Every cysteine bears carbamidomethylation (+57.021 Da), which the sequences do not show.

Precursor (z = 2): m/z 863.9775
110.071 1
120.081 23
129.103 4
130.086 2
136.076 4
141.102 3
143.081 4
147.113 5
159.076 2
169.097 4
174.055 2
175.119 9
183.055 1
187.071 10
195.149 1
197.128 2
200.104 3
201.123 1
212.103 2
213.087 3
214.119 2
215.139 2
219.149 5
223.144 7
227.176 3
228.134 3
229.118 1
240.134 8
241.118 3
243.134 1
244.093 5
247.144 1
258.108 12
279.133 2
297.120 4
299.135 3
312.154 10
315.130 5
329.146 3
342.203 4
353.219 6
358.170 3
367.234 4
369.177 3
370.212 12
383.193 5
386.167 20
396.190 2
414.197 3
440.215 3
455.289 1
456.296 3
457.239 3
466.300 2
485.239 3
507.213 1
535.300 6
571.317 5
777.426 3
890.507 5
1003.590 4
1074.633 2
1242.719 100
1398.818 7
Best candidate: DAAAGVPAAIILENFVR
Probability: 0.99
Modifications: none
Theoretical neutral mass: 1725.9414 Da
Error: -0.5 ppm
Intensity explained: 71%
Backbone bonds with an ion: 11 of 16
Observed mass: 1725.940 Da
Assignments:
ion	m/z
Imm-F	120.081
int. PA-CO	141.102
int. AA	143.081
a2	159.076
int. PA	169.097
y1	175.119
b2	187.071
int. VP	197.128
int. AAG	200.104
int. AAA	214.119
int. LE-CO	215.139
int. FV-CO	219.149
int. II	227.176
int. AGV	228.134
int. PAA	240.134
int. LE	243.134
int. EN	244.093
int. FV	247.144
b3	258.108
b4	329.146
int. PAAI	353.219
a5	358.170
b5	386.167
a6	457.239
int. PAAII	466.300
b6	485.239
y4	535.300
y6	777.426
y7	890.507
y8	1003.590
y9	1074.633
y11	1242.719
y13	1398.818

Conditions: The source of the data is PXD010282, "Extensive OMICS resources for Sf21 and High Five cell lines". The study's record names Spodoptera frugiperda and Trichoplusia ni. Experimental condition: strain: Sf21; material: cells; extract: tryptic peptides, high pH reversed-phase prefractionated; method: MaxQuant Andromeda peak list, HCD FTMS. Digestion: trypsin. Peaks come from MaxQuant's processed lists, in which most multiply charged fragments are given as 1+.